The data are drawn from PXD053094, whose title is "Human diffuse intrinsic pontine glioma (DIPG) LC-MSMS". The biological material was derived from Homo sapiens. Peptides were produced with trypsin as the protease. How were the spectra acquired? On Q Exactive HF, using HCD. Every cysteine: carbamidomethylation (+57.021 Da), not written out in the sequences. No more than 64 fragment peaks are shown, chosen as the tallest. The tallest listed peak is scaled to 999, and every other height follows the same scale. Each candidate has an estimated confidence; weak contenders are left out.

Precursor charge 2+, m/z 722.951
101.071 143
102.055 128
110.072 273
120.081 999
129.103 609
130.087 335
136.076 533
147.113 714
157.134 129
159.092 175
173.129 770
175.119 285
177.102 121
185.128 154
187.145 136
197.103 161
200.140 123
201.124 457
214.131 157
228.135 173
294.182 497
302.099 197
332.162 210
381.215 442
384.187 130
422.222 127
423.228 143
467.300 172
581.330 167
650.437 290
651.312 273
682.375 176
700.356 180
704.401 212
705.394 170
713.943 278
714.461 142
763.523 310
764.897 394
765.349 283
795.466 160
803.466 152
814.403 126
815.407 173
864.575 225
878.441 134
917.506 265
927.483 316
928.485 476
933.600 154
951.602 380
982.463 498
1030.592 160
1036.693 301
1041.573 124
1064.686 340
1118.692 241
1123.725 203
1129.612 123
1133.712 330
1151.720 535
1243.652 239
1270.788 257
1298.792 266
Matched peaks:
120.081 → immonium F
129.103 → y1-H2O
130.087 → y1-NH3
147.113 → y1
173.129 → internal SL-CO
197.103 → b2-NH3
201.124 → internal SL
214.131 → b2
294.182 → y2
381.215 → y3
467.300 → b9-H2O++
581.330 → y5
650.437 → b6
682.375 → y6
713.943 → precursor-H2O++
763.523 → b7
795.466 → y7
864.575 → b8
933.600 → b9-H2O
951.602 → b9
1036.693 → a10
1064.686 → b10
1118.692 → y10
1123.725 → a11
1133.712 → b11-H2O
1151.720 → b11
1270.788 → a12
1298.792 → b12
Putative IDs: {"GRIPLLLTSLSFK": "confident"}
Molecular formula: C68H117N17O17 | Calculated mass: 1443.8813 Da | Share of listed intensity explained: 57% | Backbone bonds with an ion: 9 of 12 | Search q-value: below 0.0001 | Neutral mass: 1443.887 Da